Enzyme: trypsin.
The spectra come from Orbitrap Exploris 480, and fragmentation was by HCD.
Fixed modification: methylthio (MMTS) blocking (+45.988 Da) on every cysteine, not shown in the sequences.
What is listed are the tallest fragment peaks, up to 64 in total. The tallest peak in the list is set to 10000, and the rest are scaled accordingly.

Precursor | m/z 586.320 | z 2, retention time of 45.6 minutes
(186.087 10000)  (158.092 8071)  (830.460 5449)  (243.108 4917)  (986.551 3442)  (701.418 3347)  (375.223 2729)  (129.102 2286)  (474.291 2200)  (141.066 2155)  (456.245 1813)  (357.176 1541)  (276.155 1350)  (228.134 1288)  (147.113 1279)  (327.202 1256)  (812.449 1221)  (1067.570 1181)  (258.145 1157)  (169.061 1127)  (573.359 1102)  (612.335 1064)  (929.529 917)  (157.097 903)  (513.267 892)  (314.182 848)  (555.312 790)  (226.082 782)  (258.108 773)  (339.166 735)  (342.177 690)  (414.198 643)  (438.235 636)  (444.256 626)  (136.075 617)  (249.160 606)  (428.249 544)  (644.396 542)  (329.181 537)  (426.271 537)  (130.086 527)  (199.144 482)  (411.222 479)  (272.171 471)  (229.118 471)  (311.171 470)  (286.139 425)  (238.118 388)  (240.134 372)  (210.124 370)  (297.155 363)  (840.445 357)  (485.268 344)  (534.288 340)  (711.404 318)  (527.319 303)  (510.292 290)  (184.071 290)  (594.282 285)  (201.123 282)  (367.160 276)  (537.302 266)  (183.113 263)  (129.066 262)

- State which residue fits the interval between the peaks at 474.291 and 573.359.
  The two peaks differ by 99.068; this matches valine (V), residue mass 99.068.

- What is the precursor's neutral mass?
  The calculation (m/z − 1.00728) × 2 returns 1170.625 Da.

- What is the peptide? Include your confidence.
  NAGVEGAVVVEK 99%

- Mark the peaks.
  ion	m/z
y1	147.11
y2	276.16
y3	375.22
y4	474.29
y5	573.36
y6	644.40
y7	701.42
y8	830.46
y9	929.53
y10	986.55
b2	186.09
b3	243.11
b4	342.18
y1-H2O	129.10
y1-NH3	130.09
y2-H2O	258.15
y8-H2O	812.45
y10-NH3^2+	485.27
b2-NH3	169.06
b3-NH3	226.08
a2	158.09
a4	314.18
int(AG)	129.07
int(GV)	157.10
int(VV)	199.14
int(VE-CO)	201.12
int(AGV)	228.13
int(VE)	229.12
int(EGA)	258.11
int(GVE)	286.14
int(GAVV)	327.20
int(AGVE)	357.18

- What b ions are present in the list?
  b2, b3 and b4.

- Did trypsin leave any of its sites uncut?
  No site was missed.

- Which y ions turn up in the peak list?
  y1, y2, y3, y4, y5, y6, y7, y8, y9 and y10.

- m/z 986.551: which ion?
  The ion y10 gives the peak at m/z 986.551; it corresponds to the last 10 residues (GVEGAVVVEK), charge 1+.